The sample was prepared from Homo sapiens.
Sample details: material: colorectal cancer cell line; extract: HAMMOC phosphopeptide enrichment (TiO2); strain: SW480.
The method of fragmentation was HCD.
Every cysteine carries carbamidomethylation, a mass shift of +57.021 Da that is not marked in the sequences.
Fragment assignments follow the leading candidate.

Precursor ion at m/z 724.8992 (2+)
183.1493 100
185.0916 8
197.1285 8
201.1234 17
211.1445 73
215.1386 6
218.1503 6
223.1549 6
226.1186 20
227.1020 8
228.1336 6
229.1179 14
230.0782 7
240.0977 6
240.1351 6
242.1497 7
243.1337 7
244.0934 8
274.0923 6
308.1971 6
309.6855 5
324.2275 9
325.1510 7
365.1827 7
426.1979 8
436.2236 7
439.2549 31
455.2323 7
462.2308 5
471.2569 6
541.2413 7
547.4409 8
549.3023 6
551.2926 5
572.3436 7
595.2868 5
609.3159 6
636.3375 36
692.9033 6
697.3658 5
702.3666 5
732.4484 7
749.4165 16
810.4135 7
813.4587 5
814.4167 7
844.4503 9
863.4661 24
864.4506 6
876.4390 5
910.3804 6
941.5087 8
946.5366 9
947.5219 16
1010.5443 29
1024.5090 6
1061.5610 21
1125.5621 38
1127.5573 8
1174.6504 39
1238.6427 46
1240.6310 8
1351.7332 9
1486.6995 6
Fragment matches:
mz,ion
218.1503,y2
365.1827,y3
436.2236,y4
549.3023,y5
636.3375,y6
749.4165,y7
863.4661,y8
1010.5443,y9
1125.5621,y10
1238.6427,y11
1351.7332,y12
211.1445,b2
324.2275,b3
439.2549,b4
813.4587,b7
201.1234,y2-NH3
572.3436,y6-CH4SO
946.5366,y9-CH4SO
1061.5610,y10-CH4SO
1174.6504,y11-CH4SO
183.1493,a2
228.1336,int NI
229.1179,int LD
Hits:
* PILDFNISLAM(ox)AK (0.99)
Modifications: oxidation on M11 | Molecular formula: C66H109N15O19S | Theoretical neutral mass: 1447.7745 Da | Mass error: +6.5 ppm | Share of listed intensity explained: 66% | Bonds covered: 11 of 12 | Protein match: Na(+)/H(+) exchange regulatory cofactor NHE-RF1 (NHERF1, O14745) | Measured neutral mass: 1447.784 Da | Residues the ladder does not order: A12-K13